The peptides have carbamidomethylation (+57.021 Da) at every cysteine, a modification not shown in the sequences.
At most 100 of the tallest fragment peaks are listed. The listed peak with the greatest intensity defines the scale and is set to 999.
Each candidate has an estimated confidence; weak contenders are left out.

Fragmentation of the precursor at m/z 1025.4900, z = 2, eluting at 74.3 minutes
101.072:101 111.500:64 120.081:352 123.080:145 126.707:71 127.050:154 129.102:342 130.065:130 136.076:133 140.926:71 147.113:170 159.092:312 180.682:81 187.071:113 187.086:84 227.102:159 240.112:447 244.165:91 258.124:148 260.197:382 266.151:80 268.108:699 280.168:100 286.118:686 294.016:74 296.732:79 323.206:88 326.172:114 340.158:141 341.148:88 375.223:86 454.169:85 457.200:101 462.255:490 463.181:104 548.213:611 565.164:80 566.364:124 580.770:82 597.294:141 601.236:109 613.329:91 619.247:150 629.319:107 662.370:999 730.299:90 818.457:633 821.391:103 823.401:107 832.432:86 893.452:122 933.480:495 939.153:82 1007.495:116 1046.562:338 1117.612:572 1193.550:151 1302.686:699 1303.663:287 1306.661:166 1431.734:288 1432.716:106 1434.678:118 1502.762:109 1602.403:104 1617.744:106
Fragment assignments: 147.113 y1 +K | 260.197 y2 +L | 375.223 y3 +D | 462.255 y4 +S | 662.370 y6 +SI | 818.457 y8 +GV | 933.480 y9 +D | 1046.562 y10 +L | 1117.612 y11 +A | 1302.686 y13 +GQ | 1431.734 y14 +E | 1502.762 y15 +A | 286.118 b2 +[+42.0106]-GW | 548.213 b4 +FD | 619.247 b5 +A | 129.102 y1-18 | 268.108 b2-18 | 601.236 b5-18 | 258.124 a2 | 187.071 int. DA | 463.181 int. FDAE | 101.072 imm. Q | 120.081 imm. F | 159.092 imm. W
Shortlist:
  [+42.0106]-GWFDAEGQALDGVSISDLK (confidence 0.99)
Modifications: acetylation on the N-terminus
Chemical formula: C91H136N22O32
Theoretical neutral mass: 2048.9691 Da
Error: -1.8 ppm
From protein: Replication protein A 70 kDa DNA-binding subunit (RPA1, P27694)
Protein positions: 413-431
Order not shown by the fragments: G1-W2, F3-D4, G7-Q8, G12-V13, S14-I15

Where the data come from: Material from Homo sapiens was analysed. The digesting enzyme was trypsin. Fragmentation technique: HCD.